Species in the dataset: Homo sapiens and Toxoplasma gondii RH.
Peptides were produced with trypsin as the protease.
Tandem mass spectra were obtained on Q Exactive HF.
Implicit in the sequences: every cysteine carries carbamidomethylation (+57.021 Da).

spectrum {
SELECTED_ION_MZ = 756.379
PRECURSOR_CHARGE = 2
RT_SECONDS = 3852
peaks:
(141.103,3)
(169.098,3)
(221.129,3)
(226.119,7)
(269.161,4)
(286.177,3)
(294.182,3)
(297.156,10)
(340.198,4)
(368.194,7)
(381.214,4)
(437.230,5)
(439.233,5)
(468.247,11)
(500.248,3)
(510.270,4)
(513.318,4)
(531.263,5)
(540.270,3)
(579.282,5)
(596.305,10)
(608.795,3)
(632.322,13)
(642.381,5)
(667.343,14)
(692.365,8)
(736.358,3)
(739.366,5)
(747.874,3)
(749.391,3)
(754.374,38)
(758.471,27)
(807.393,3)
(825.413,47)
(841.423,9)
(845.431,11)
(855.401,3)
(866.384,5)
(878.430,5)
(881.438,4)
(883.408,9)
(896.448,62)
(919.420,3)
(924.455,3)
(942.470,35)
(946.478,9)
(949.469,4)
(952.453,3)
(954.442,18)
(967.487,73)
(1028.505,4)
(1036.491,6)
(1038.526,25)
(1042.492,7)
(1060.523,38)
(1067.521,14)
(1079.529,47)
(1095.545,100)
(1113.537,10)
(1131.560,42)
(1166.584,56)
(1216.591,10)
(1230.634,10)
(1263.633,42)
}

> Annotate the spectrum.
y2 (294.182) | y3 (381.214) | y4 (468.247) | y5 (596.305) | y6 (667.343) | y7 (754.374) | y8 (825.413) | y9 (896.448) | y10 (967.487) | y11 (1038.526) | y12 (1095.545) | y13 (1166.584) | y14 (1263.633) | y14²⁺ (632.322) | y5-NH3 (579.282) | y7-H2O (736.358) | y10-H2O (949.469) | b13-H2O (1113.537) | a2 (221.129) | precursor-NH3²⁺ (747.874) | int. PA-CO (141.103) | int. PA (169.098) | int. PAG (226.119) | int. PAGA (297.156) | int. PAGAA (368.194) | int. PAGAAA (439.233)

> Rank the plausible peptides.
FTPAGAAAASAQSSFK (0.99)

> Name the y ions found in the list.
y2, y3, y4, y5, y6, y7, y8, y9, y10, y11, y12, y13 and y14.

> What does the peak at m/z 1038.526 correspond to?
m/z 1038.526 corresponds to y11, i.e. the last 11 residues (AAAASAQSSFK), charge 1+.

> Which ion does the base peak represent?
m/z 1095.545 corresponds to y12, i.e. the last 12 residues (GAAAASAQSSFK), charge 1+.

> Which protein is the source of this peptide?
Putative transmembrane protein (BN1205_097110, B6K8Z6, Toxoplasma gondii), residues 416 to 431.